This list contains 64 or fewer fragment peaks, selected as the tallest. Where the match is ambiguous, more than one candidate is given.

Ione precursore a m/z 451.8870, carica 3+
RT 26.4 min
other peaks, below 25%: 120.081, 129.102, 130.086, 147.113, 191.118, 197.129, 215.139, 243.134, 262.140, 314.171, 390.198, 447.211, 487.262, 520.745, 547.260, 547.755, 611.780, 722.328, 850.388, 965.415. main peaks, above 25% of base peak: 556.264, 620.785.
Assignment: LEAFSRMEQDK
Confidence: near certain
Modifications: none; Calculated monoisotopic mass: 1352.6395 Da; Explained intensity: 96%; Order not shown by the fragments: S5-E8
Fragment ions: y1+ (147.113) | y2+ (262.140) | y3+ (390.198) | y7++ (447.211) | y8++ (520.745) | y9++ (556.264) | y10++ (620.785) | b2+ (243.134) | b3+ (314.171) | y1-H2O+ (129.102) | y1-NH3+ (130.086) | y9-H2O++ (547.260) | y9-NH3++ (547.755) | y10-H2O++ (611.780) | a2+ (215.139) | F immonium (120.081)

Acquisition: Frag. method: HCD. Sample: chemically synthesised peptides.